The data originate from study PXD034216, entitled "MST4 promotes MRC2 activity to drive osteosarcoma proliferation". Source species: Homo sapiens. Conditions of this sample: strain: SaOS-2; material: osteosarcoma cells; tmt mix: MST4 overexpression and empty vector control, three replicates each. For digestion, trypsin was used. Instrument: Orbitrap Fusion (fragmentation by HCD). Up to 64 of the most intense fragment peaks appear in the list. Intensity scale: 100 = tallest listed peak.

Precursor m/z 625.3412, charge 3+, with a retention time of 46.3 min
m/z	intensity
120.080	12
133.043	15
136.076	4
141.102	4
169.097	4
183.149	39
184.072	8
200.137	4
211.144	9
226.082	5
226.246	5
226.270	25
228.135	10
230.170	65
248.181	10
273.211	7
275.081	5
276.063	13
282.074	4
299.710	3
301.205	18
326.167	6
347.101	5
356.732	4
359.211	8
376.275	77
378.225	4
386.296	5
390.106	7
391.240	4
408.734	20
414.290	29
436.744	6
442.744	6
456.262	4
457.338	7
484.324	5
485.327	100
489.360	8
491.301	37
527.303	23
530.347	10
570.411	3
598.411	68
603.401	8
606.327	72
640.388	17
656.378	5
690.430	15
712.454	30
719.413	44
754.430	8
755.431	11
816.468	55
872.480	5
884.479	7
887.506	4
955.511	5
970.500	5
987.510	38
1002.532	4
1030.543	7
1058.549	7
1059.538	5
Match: [+229.1629]-ALALNC[+57.0215]DAPLDDK[+229.1629] [99%]
Chemical formula: C75[13C]8H138N18[15N]2O26S
Calculated mass: 1873.0021 Da
Precursor mass error: -0.2 ppm
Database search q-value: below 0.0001
Protein's organism: Homo sapiens
Measured neutral mass: 1873.002 Da
Residues the ladder does not order: none
Labelled peaks: {"133.04": "imm. C(cam)", "141.10": "int AP-CO", "169.10": "int AP", "183.15": "int PL-CO", "200.14": "int LN-CO", "211.14": "int PL", "228.14": "int LN", "230.17": "intact tag", "273.21": "a1", "275.08": "int NC[+57.0215]", "276.06": "int C[+57.0215]D", "301.21": "b1", "326.17": "int PLD", "347.10": "int C[+57.0215]DA", "376.28": "y1", "386.30": "a2", "390.11": "int NC[+57.0215]D", "408.73": "y5++", "414.29": "b2", "457.34": "a3", "485.33": "b3", "491.30": "y2", "598.41": "b4", "606.33": "y3", "712.45": "b5", "719.41": "y4", "816.47": "y5", "872.48": "b6", "887.51": "y6", "987.51": "b7", "1002.53": "y7", "1058.55": "b8"}